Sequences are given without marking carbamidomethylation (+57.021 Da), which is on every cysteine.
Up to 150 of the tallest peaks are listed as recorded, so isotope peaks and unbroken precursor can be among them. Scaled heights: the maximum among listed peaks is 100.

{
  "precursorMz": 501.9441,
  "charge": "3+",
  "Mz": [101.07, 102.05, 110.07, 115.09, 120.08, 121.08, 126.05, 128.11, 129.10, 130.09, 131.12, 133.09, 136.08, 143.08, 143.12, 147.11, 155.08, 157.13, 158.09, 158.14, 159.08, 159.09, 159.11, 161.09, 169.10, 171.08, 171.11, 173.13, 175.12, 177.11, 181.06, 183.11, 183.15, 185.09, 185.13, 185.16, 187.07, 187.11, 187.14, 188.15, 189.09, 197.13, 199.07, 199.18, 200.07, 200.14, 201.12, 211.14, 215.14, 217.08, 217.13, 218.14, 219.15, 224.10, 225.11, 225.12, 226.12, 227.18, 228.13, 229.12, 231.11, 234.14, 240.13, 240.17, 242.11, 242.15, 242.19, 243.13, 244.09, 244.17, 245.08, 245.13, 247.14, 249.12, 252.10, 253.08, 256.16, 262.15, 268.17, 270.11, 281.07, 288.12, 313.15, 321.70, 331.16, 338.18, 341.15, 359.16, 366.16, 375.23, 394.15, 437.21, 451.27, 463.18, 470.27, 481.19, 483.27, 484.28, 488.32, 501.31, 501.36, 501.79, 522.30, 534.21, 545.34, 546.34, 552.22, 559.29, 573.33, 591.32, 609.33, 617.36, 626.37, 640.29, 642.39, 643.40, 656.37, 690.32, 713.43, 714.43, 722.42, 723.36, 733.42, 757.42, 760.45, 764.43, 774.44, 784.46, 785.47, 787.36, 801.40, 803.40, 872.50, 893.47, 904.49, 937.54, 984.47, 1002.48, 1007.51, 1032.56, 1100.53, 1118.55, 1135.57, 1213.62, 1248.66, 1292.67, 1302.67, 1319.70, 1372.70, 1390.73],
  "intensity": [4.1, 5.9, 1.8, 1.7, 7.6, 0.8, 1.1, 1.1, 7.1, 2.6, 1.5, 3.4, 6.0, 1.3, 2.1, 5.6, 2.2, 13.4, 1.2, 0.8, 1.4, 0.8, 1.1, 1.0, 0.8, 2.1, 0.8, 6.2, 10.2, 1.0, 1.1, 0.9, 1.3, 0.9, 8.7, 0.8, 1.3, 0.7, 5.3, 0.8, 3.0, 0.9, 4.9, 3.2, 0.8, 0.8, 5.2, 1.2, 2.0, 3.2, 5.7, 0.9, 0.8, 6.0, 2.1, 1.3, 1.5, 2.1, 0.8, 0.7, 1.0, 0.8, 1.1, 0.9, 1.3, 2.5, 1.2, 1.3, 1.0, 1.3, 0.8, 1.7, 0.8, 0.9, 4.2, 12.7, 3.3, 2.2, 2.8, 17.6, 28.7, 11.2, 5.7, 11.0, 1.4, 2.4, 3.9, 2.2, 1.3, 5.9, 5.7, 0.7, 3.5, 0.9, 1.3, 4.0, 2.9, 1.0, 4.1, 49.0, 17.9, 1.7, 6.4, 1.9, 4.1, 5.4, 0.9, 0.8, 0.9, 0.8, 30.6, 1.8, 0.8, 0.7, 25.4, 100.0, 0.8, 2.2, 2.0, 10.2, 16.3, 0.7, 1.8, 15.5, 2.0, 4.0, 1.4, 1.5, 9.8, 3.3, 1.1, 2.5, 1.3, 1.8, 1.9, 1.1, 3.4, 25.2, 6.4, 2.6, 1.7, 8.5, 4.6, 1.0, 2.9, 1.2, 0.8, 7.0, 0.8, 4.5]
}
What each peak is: 147.11 -> y1; 488.32 -> y4; 617.36 -> y5; 764.43 -> y6; 893.47 -> y7; 1007.51 -> y8; 1135.57 -> y9; 1248.66 -> y10; 1319.70 -> y11; 1390.73 -> y12; 185.13 -> b2; 256.16 -> b3; 129.10 -> y1-H2O; 130.09 -> y1-NH3; 1118.55 -> y9-NH3; 559.29 -> y9-H2O++; 1302.67 -> y11-NH3; 157.13 -> a2; 101.07 -> imm. Q; 102.05 -> imm. E; 120.08 -> imm. F; 121.08 -> imm. F M+1; 158.14 -> a2 M+1
Top hit: LAALQNEFENVKK - highly likely, 90%
Monoisotopic mass: 1502.8093 Da
Precursor mass error: +0.8 ppm
Backbone bonds with an ion: 10 of 12
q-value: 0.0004
Precursor neutral mass: 1502.810 Da
Order not fixed by the main ion series: N10-K12

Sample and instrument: The material is from Nicotiana benthamiana. Proteolytic enzyme: trypsin. Fragments with a clear isotope pattern were recalculated as singly charged ions.